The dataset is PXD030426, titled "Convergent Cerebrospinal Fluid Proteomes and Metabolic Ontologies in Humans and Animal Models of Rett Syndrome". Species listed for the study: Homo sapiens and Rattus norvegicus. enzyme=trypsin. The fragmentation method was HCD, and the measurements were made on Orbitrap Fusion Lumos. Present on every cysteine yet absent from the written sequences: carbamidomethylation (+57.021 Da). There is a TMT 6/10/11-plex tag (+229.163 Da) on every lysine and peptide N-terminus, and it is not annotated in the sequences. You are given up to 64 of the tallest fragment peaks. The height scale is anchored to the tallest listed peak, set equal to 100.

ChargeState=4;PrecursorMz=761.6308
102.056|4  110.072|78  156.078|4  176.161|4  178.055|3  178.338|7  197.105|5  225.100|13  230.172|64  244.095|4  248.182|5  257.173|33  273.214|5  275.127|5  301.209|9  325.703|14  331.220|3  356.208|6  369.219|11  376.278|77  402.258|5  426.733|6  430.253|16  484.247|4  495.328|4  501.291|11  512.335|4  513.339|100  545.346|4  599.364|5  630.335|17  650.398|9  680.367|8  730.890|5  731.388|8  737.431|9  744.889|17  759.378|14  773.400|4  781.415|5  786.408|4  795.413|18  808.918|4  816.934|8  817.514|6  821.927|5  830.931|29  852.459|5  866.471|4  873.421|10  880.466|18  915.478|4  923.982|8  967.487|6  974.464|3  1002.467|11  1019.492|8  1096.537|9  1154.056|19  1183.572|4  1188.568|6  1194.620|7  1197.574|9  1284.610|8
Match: AEAEENEKETAVSTEDDSHHK (prob. 99%)
Mods: only the fixed ones | Intensity explained: 87% | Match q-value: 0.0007 | From protein: SPARC-like protein 1 (SPARCL1, Q14515) | Protein positions: 47-67
Explained peaks:
ion	m/z
immonium E	102.056
immonium H	110.072
int(SH-28)	197.105
int(SH)	225.100
intact tag	230.172
int(EN)	244.095
y2^2	257.173
a1	273.214
int(HH)	275.127
b1	301.209
y3^2	325.703
y4^2	369.219
y1	376.278
a2	402.258
y5^2	426.733
b2	430.253
y6^2	484.247
y2-18	495.328
b3	501.291
y2	513.339
b4	630.335
y3	650.398
b8^2	680.367
a5	731.388
y4	737.431
b9^2	744.889
b5	759.378
b10-18^2	786.408
b10^2	795.413
b11-18^2	821.927
b11^2	830.931
y5	852.459
b6	873.421
b12^2	880.466
b13^2	923.982
y6	967.487
a7	974.464
b7	1002.467
y7	1096.537
b17^2	1154.056
b18-18^2	1188.568
y8	1197.574
y9	1284.610